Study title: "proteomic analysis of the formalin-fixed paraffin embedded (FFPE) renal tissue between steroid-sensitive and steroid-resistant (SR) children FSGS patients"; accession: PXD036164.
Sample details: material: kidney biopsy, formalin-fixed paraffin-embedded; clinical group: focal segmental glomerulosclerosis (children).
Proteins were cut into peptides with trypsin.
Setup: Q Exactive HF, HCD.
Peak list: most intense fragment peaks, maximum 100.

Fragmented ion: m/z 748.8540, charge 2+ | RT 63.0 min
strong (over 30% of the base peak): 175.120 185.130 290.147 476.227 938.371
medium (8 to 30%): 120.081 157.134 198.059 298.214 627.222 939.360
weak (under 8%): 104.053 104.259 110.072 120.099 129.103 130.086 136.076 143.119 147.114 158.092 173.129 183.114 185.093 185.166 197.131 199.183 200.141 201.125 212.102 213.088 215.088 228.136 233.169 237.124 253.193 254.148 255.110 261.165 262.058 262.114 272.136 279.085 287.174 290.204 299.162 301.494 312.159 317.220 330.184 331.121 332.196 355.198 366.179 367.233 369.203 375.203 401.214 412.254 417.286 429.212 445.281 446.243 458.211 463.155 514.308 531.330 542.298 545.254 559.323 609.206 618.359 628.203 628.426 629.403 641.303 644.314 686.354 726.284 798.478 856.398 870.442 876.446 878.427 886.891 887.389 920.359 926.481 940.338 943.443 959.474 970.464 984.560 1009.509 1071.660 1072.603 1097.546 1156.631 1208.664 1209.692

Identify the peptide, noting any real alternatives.
LALFNPDVC(+47.98)WDR, probability 90%

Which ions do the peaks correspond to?
| m/z | ion |
|---|---|
| 120.081 | imm. F |
| 157.134 | a2+ |
| 158.092 | y1-NH3+ |
| 175.120 | y1+ |
| 185.093 | PD-CO internal |
| 185.130 | b2+ |
| 212.102 | NP internal |
| 213.088 | PD internal |
| 272.136 | y2-H2O+ |
| 290.147 | y2+ |
| 298.214 | b3+ |
| 312.159 | PDV internal |
| 332.196 | ALF internal |
| 375.203 | LFN internal |
| 417.286 | a4+ |
| 445.281 | b4+ |
| 446.243 | ALFN internal |
| 476.227 | y3+ |
| 531.330 | a5+ |
| 542.298 | b5-NH3+ |
| 559.323 | b5+ |
| 609.206 | y4-H2O+ |
| 627.222 | y4+ |
| 726.284 | y5+ |
| 920.359 | y7-H2O+ |
| 938.371 | y7+ |

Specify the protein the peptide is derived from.
Cytochrome c oxidase subunit NDUFA4 (NDUFA4, O00483), residues 36 to 47.

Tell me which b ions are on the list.
b2, b3, b4 and b5.